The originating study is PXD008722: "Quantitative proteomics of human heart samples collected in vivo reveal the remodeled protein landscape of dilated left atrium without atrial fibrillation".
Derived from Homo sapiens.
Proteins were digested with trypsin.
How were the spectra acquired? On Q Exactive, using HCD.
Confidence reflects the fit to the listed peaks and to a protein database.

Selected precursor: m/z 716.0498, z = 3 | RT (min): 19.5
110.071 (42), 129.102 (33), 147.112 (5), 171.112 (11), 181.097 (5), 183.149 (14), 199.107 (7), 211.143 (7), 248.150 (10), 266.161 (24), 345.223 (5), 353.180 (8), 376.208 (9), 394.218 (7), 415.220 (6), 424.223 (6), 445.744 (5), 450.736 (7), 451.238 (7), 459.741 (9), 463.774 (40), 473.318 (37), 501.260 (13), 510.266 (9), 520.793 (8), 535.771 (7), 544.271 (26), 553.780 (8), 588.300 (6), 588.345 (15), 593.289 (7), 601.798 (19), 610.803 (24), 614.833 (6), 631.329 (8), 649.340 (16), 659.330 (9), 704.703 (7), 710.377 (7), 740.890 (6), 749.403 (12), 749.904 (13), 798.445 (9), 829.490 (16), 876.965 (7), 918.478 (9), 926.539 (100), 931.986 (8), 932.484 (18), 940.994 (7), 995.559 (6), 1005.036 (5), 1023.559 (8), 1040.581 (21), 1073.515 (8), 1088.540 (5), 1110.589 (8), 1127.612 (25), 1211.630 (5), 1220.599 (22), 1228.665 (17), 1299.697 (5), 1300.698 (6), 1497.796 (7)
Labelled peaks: y1 +K at 147.112; y4 +GLR at 473.318; y5 +D at 588.345; y7 +IQ at 829.490; y8 +P at 926.539; y8^2+ at 463.774; y9 +N at 1040.581; y9^2+ at 520.793; y10 +S at 1127.612; y11 +T at 1228.665; y11^2+ at 614.833; y12 +A at 1299.697; y14 +PT at 1497.796; y14^2+ at 749.403; y17^2+ +GPT at 876.965; y18^2+ +Q at 940.994; y19^2+ +K at 1005.036; b2 +HK at 266.161; b3 +Q at 394.218; b4 +G at 451.238; b6 +PT at 649.340; b8^2+ +PT at 424.223; b9 +A at 918.478; b9^2+ at 459.741; b10^2+ +T at 510.266; b11^2+ +S at 553.780; b12 +N at 1220.599; b12^2+ at 610.803; b13^2+ +P at 659.330; y1-H2O at 129.102; y9-NH3 at 1023.559; y10-NH3 at 1110.589; y11-NH3 at 1211.630; y14-NH3^2+ at 740.890; y18-H2O^2+ at 931.986; y18-NH3^2+ at 932.484; b2-H2O at 248.150; b3-H2O at 376.208; b6-H2O at 631.329; b8-H2O^2+ at 415.220; b9-H2O^2+ at 450.736; b10-H2O^2+ at 501.260; b11-H2O at 1088.540; b12-H2O^2+ at 601.798; prec-NH3^3+ at 710.377; internal-GL at 171.112; internal-PT-H2O at 181.097; internal-PI-CO at 183.149; internal-PT at 199.107; internal-PI at 211.143; internal-GPTP at 353.180; Imm-H at 110.071; y14^2+ isotope at 749.904; y12 isotope at 1300.698
Best match: HKQGPTPTATSNPIQDGLRK, confident
Error: -0.7 ppm; Protein: Xin actin-binding repeat-containing protein 1 (XIRP1, Q702N8); Location: 1076-1095; Protein's organism: Homo sapiens; Neutral mass: 2145.128 Da; Order not fixed by the main ion series: P5-T6, P7-T8, I14-Q15, G17-R19